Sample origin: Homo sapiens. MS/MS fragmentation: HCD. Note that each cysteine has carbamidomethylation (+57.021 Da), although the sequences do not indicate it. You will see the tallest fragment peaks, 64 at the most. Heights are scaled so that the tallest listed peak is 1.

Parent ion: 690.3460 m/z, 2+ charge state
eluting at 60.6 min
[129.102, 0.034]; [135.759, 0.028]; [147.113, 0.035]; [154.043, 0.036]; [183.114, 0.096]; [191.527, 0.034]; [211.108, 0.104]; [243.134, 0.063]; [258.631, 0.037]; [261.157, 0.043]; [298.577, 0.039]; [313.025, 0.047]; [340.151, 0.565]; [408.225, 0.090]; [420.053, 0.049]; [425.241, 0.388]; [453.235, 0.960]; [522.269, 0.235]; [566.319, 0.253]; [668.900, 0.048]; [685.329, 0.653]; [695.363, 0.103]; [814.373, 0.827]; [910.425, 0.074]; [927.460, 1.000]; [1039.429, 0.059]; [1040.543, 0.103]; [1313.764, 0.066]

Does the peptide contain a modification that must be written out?
Modified: yes (cyclisation to pyroglutamate on the N-terminus).

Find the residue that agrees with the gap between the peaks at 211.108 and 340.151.
It works out to 129.043, which fits glutamate (E) (residue mass 129.043).

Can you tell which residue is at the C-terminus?
Lysine (K)

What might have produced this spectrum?
(pyro)-QVEILEYNFNK (confidence 99%)

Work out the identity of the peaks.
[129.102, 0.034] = y1-H2O+; [135.759, 0.028] = none; [147.113, 0.035] = y1+; [154.043, 0.036] = none; [183.114, 0.096] = a2+; [191.527, 0.034] = none; [211.108, 0.104] = b2+; [243.134, 0.063] = int(EI); [258.631, 0.037] = none; [261.157, 0.043] = y2+; [298.577, 0.039] = none; [313.025, 0.047] = none; [340.151, 0.565] = b3+; [408.225, 0.090] = y3+; [420.053, 0.049] = none; [425.241, 0.388] = a4+; [453.235, 0.960] = b4+; [522.269, 0.235] = y4+; [566.319, 0.253] = b5+; [668.900, 0.048] = none; [685.329, 0.653] = y5+; [695.363, 0.103] = b6+; [814.373, 0.827] = y6+; [910.425, 0.074] = y7-NH3+; [927.460, 1.000] = y7+; [1039.429, 0.059] = none; [1040.543, 0.103] = y8+; [1313.764, 0.066] = none

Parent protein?
Homeodomain-only protein (HOPX, Q9BPY8), residues 13 to 23.

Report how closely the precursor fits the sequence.
Using the theoretical m/z of 690.3457, one obtains an error of +0.4 ppm.